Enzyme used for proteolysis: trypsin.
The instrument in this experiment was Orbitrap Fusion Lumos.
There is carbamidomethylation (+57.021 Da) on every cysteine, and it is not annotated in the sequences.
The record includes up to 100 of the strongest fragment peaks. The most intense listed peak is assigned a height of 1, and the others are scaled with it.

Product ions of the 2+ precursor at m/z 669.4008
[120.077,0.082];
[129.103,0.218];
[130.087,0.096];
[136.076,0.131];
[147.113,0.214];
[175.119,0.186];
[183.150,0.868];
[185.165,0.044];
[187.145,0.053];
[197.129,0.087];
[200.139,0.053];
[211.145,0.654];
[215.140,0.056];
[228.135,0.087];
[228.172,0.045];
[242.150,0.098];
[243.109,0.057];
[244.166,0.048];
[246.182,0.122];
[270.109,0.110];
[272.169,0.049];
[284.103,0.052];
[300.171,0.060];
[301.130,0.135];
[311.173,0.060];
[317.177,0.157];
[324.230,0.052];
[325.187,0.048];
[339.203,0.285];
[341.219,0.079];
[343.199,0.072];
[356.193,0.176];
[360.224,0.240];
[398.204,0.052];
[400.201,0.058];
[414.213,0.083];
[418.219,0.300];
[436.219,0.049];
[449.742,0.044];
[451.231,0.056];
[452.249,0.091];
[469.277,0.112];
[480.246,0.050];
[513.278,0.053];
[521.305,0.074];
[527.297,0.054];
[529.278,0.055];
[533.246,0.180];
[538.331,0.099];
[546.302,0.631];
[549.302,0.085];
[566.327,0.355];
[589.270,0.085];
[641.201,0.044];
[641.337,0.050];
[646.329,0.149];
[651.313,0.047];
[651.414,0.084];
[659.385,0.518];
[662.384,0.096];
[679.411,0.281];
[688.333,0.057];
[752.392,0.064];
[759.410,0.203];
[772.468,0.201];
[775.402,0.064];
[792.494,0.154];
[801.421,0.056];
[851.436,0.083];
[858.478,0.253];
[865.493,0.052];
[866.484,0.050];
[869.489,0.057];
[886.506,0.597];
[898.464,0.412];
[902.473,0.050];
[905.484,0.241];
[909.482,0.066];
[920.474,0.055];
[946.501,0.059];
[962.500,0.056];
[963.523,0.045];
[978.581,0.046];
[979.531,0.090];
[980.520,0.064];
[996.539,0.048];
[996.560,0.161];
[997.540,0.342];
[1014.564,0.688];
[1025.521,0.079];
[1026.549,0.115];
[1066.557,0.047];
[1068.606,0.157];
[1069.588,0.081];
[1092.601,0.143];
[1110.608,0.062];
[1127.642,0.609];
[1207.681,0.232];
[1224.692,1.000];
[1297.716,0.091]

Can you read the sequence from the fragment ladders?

Neutral mass 1336.787 Da (precursor m/z 669.4008, 2+).

From the C-terminus, the y series, with water plus one proton (19.018) as its origin:
y1 147.113: +128.095 = K
y2 246.182: +99.069 = V
y3 360.224: +114.042 = N
y4 546.302: +186.078 = W
y5 659.385: +113.083 = L/I
y6 772.468: +113.083 = L/I
y7 886.506: +114.038 = N
y8 1014.564: +128.058 = Q
y9 1127.642: +113.078 = L/I
y10 1224.692: +97.050 = P
Interval from the last y ion to the full peptide (MH+): 113.10 = L/I

The b series goes from the N-terminus, and its starting value is a proton (1.007):
b2 211.145: +210.138 = maybe L/I + P; order not shown
b3 324.230: +113.085 = L/I
b5 566.327: +242.097 = maybe N + Q; order not shown
b6 679.411: +113.084 = L/I
b7 792.494: +113.083 = L/I
b8 978.581: +186.087 = W
From: last b ion; to: whole peptide (MH+ - H2O); difference: 341.20 = an unread stretch

The matching sequence is IPLQNIIWNVK, which has a calculated mass of 1336.787 Da. Note that the steps do not separate L from I.

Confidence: 0.99
Fragment ions: [(147.113, "y1"), (246.182, "y2"), (360.224, "y3"), (546.302, "y4"), (659.385, "y5"), (772.468, "y6"), (886.506, "y7"), (1014.564, "y8"), (1127.642, "y9"), (1224.692, "y10"), (211.145, "b2"), (324.230, "b3"), (566.327, "b5"), (679.411, "b6"), (792.494, "b7"), (978.581, "b8"), (1092.601, "b9"), (129.103, "y1-H2O"), (130.087, "y1-NH3"), (228.172, "y2-H2O"), (343.199, "y3-NH3"), (529.278, "y4-NH3"), (869.489, "y7-NH3"), (997.540, "y8-NH3"), (1207.681, "y10-NH3"), (549.302, "b5-NH3"), (662.384, "b6-NH3"), (183.150, "a2"), (538.331, "a5"), (651.414, "a6"), (200.139, "internal NI-CO"), (228.135, "internal NI"), (242.150, "internal LQ"), (243.109, "internal QN"), (300.171, "internal IW"), (301.130, "internal WN"), (339.203, "internal PLQ"), (341.219, "internal NII"), (356.193, "internal LQN"), (414.213, "internal IWN"), (469.277, "internal LQNI"), (513.278, "internal IWNV"), (527.297, "internal NIIW")]
Probable second peptide in the scan: ITNPIVNDLFHDGLTKPLVNNADR, charge 4, m/z 669.86; its peaks: y1 175.119, b2 215.140, y5 589.270, y6 688.333, y7 801.421, y12 1297.716